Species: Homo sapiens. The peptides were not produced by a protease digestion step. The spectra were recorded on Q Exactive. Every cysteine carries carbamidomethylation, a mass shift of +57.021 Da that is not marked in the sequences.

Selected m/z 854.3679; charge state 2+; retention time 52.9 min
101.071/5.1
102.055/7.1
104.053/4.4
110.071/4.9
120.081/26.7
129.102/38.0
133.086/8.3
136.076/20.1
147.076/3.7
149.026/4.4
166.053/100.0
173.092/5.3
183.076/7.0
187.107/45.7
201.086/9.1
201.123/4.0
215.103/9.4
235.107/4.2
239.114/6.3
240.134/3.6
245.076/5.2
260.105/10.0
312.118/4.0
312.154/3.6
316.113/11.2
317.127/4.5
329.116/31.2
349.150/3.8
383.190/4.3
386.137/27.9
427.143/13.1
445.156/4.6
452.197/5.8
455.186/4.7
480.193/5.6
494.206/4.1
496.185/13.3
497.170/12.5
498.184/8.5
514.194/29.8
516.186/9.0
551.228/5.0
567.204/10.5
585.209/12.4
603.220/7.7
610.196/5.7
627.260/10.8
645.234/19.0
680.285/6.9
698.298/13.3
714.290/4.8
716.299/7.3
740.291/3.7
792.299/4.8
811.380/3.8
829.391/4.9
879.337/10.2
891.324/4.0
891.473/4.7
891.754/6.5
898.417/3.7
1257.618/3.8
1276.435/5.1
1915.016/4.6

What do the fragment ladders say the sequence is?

The precursor m/z of 854.3679 at charge 2+ translates to a neutral mass of 1706.721 Da.

y ladder from the C-terminus, baseline water + proton = 19.018:
y1 166.053: +147.035 = M(+15.99)
y2 329.116: +163.063 = Y
y3 386.137: +57.021 = G
y4 514.194: +128.057 = Q
y5 645.234: +131.040 = M
y6 792.299: +147.065 = F
y7 879.337: +87.038 = S
Difference between MH+ and the last y ion: 828.39 = a gap of unknown composition

From a start of one proton (1.007), the b ions read from the N-terminal end:
b2 201.086: +200.079 = tentatively A + E, order unknown
b4 445.156: +244.070 = tentatively D + E, or M(+15.99) + P, order unknown
b5 516.186: +71.030 = A
b6 603.220: +87.034 = S
b8 829.391: +226.171 = possibly L/I + L/I

Sequence with mass gaps: [200.079][244.070]AS[226.171]SFMQGYM(ox).

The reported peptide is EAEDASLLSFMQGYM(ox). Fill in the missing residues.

The gap of 200.079 is EA, calculated 200.080.
The gap of 244.070 is ED, calculated 244.070.
The gap of 226.171 is LL, calculated 226.168.
The whole peptide comes to 1706.717 Da, against 1706.721 measured.

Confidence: 99%
Peak assignments: Imm-Q at 101.071; a1 at 102.055; Imm-M at 104.053; Imm-F at 120.081; Imm-Y at 136.076; y1 at 166.053; a2 at 173.092; b2-18 at 183.076; b2 at 201.086; int(SL) at 201.123; int(SF) at 235.107; int(ED) at 245.076; int(MQ) at 260.105; b3-18 at 312.118; int(AED) at 316.113; int(MQG) at 317.127; y2 at 329.116; int(QGY) at 349.150; y3 at 386.137; b4-18 at 427.143; b4 at 445.156; int(MQGY) at 480.193; int(SFMQ) at 494.206; y4-18 at 496.185; y4-17 at 497.170; b5-18 at 498.184; y4 at 514.194; b5 at 516.186; b6-18 at 585.209; b6 at 603.220; y5 at 645.234; b7-18 at 698.298; y6 at 792.299; b8-18 at 811.380; b8 at 829.391; y7 at 879.337; b9-18 at 898.417